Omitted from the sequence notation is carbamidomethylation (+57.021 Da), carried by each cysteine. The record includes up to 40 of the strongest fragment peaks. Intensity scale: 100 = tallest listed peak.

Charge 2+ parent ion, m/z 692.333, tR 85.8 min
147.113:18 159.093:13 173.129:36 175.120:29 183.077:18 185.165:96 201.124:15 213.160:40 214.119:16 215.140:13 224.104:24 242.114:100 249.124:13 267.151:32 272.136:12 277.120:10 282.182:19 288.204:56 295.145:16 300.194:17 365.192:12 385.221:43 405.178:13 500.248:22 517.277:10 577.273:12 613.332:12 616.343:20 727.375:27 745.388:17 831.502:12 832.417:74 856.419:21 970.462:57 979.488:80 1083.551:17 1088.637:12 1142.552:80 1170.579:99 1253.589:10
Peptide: [+42.0106]-AQYFSEVNDLR (probable)
Modified residues: acetylation on the N-terminus | Share of listed intensity explained: 50% | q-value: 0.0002 | Neutral mass: 1382.651 Da | Residues the ladder does not order: A1-Q2, N8-D9
Fragment matches: 175.120 -> y1, 214.119 -> a2, 224.104 -> b2-18, 242.114 -> b2, 288.204 -> y2, 385.221 -> y3-18, 405.178 -> b3, 500.248 -> y4-17, 517.277 -> y4, 616.343 -> y5, 727.375 -> y6-18, 745.388 -> y6, 832.417 -> y7, 979.488 -> y8, 1142.552 -> y9, 1253.589 -> y10-17

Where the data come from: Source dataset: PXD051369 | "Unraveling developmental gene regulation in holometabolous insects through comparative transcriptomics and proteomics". This sample is of Bombyx mori origin. The sample: material: whole animal; time: pupa, day 3 post-pupation; stage: pupa. Proteins were cut into peptides with trypsin. For these measurements the instrument was Orbitrap Exploris 480 and fragmentation was done by HCD.